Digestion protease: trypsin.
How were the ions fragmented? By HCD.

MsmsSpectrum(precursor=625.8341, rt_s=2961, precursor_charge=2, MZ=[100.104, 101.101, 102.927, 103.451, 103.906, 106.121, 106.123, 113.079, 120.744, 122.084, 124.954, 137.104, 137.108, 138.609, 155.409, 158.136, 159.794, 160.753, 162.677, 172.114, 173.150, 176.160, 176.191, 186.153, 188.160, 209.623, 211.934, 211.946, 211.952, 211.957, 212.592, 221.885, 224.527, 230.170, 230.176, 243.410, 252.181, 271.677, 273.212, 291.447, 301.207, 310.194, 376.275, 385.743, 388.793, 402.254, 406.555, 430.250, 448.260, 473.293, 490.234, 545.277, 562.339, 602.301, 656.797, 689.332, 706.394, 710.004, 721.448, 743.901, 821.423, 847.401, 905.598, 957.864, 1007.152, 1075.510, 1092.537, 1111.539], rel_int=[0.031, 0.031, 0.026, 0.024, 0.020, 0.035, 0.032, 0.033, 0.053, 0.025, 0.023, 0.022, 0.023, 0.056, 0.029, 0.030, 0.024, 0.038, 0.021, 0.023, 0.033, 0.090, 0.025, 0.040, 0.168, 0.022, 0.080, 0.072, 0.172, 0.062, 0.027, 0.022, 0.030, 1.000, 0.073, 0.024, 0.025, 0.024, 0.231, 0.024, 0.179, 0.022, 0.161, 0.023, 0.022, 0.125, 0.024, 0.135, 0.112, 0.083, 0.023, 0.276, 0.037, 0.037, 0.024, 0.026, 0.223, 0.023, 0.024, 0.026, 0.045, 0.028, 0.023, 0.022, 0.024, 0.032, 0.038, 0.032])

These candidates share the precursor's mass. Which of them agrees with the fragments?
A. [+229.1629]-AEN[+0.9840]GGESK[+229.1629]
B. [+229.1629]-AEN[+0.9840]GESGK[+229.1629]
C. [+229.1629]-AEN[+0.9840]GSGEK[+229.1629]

Which one? C, [+229.1629]-AEN[+0.9840]GSGEK[+229.1629].

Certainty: 0.99
Assigned peaks: 230.170 -> whole tag; 273.212 -> a1; 301.207 -> b1; 376.275 -> y1; 402.254 -> a2; 430.250 -> b2; 545.277 -> b3; 562.339 -> y3; 602.301 -> b4; 689.332 -> b5; 706.394 -> y5; 821.423 -> y6